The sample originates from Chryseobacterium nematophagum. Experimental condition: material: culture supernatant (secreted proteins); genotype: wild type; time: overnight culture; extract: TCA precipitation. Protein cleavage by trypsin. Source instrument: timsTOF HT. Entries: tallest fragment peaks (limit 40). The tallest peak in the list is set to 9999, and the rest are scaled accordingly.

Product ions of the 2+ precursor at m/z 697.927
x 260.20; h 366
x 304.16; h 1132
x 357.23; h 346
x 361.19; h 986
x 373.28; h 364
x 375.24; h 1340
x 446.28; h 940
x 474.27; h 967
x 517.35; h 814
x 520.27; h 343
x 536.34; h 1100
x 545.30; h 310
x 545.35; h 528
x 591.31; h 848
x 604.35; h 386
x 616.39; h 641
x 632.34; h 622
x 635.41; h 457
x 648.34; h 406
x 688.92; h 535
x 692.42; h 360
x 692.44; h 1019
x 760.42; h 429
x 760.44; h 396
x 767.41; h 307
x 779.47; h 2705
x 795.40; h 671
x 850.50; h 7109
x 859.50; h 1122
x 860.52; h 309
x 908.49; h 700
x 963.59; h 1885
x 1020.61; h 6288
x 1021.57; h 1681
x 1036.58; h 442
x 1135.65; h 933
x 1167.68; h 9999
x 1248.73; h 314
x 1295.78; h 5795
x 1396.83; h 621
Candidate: FGIASGVYLLKVK 90%
Residues whose order the peaks leave open: F1-V7, K11-V12
Ion assignments:
604.35,a7
632.34,b7
688.92,prec-H2O++
767.41,a8
795.40,b8
908.49,b9
1021.57,b10
1248.73,b12